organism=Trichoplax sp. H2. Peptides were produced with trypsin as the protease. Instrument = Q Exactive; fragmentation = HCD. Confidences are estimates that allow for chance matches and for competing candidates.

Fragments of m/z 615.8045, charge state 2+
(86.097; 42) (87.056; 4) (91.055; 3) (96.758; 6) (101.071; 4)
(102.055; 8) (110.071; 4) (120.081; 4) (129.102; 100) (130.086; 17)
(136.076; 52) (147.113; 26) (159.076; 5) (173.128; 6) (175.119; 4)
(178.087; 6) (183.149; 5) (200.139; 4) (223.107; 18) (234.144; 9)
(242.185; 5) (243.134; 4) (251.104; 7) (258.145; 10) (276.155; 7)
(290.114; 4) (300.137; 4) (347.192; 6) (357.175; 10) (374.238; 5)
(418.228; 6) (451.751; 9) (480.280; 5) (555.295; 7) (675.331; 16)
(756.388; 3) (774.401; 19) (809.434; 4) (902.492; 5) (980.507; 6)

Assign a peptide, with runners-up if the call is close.
YSGNSEIFVSK
Match probability: 0.99

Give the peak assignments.
immonium L/I (86.097) | immonium N (87.056) | immonium E (102.055) | immonium F (120.081) | y1-H2O (129.102) | y1-NH3 (130.086) | immonium Y (136.076) | y1 (147.113) | a2 (223.107) | y2 (234.144) | int. EI (243.134) | b2 (251.104) | b3-H2O (290.114) | y4 (480.280) | y7 (809.434) | y9 (980.507)

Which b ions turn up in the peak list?
b2.

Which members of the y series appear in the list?
y1, y2, y4, y7 and y9.

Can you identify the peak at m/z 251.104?
What appears at m/z 251.104 is b2, namely the first 2 residues (YS), charge 1+.

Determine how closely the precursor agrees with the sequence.
With a calculated m/z of 615.8037, the error comes to +1.3 ppm.